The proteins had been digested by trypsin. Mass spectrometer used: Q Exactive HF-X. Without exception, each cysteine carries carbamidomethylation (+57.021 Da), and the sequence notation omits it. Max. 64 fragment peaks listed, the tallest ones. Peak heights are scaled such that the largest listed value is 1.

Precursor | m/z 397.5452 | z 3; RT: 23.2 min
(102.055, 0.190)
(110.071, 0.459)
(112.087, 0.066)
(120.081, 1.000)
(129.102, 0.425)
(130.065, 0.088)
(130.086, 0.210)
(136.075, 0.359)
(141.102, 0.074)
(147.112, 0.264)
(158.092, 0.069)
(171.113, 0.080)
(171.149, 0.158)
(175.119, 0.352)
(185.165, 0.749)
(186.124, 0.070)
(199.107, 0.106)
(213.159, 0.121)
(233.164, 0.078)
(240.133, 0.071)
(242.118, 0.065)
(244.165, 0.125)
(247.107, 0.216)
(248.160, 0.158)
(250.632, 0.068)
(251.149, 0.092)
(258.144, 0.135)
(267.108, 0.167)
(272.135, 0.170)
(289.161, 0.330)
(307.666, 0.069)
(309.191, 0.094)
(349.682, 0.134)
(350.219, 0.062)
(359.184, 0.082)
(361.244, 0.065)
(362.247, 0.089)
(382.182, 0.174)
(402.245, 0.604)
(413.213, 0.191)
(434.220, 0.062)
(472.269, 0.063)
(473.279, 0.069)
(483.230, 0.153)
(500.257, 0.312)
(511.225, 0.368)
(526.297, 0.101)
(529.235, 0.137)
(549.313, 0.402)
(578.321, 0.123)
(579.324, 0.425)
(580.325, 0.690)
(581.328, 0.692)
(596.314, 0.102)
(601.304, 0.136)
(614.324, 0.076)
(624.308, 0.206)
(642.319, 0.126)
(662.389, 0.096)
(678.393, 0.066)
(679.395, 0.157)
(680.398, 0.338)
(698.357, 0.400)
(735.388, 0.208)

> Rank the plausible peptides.
ENRELFINR
Conf.: 90%

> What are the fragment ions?
102.06 a1; 112.09 imm. R-NH3; 120.08 imm. F; 158.09 y1-NH3; 175.12 y1; 272.14 y2-NH3; 289.16 y2; 382.18 b3-H2O; 402.25 y3; 511.23 b4-H2O; 529.24 b4; 549.31 y4; 614.32 a5; 624.31 b5-H2O; 642.32 b5

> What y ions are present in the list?
y1, y2, y3 and y4.

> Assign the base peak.
The ion imm. F gives the peak at m/z 120.081; it corresponds to the immonium ion of phenylalanine.

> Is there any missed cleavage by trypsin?
After R3; 1 in total.

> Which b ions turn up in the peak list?
b4 and b5.